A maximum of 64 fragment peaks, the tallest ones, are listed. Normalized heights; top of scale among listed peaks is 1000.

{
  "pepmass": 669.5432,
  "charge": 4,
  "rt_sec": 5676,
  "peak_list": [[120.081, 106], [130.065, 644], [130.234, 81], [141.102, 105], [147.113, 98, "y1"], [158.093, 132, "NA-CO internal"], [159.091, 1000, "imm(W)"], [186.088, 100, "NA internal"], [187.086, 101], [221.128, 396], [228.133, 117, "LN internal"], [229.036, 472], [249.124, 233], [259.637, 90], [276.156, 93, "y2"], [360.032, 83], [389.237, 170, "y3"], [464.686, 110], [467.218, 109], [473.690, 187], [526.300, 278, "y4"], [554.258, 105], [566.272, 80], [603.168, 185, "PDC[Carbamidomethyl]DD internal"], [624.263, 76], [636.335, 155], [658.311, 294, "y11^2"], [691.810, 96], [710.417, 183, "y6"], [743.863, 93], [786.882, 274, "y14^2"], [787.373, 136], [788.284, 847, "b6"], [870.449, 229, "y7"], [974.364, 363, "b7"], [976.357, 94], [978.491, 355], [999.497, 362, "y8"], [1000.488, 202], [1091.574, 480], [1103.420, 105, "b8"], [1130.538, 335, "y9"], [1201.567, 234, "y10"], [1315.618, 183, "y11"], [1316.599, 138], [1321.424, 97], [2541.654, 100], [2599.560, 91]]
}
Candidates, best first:
1. [Carbamidomethyl]-KPDC[Carbamidomethyl]DDWESGLNAMEC[Carbamidomethyl]ALHLEK, 0.30
2. K[Carbamidomethyl]PDC[Carbamidomethyl]DDWESGLNAMEC[Carbamidomethyl]ALHLEK, 0.20
3. KPDC[Carbamidomethyl]D[Carbamidomethyl]DWESGLNAMEC[Carbamidomethyl]ALHLEK, 0.05
4. KPDC[Carbamidomethyl]DD[Carbamidomethyl]WESGLNAMEC[Carbamidomethyl]ALHLEK, 0.05
Precursor neutral mass: 2674.144 Da

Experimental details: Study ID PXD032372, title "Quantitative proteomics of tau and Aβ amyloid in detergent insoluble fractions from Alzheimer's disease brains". Material from Homo sapiens was analysed. Sample details: material: frontal cortex; clinical group: Alzheimer's disease. Protein cleavage by trypsin. Fragmentation: HCD; instrument: Orbitrap Eclipse.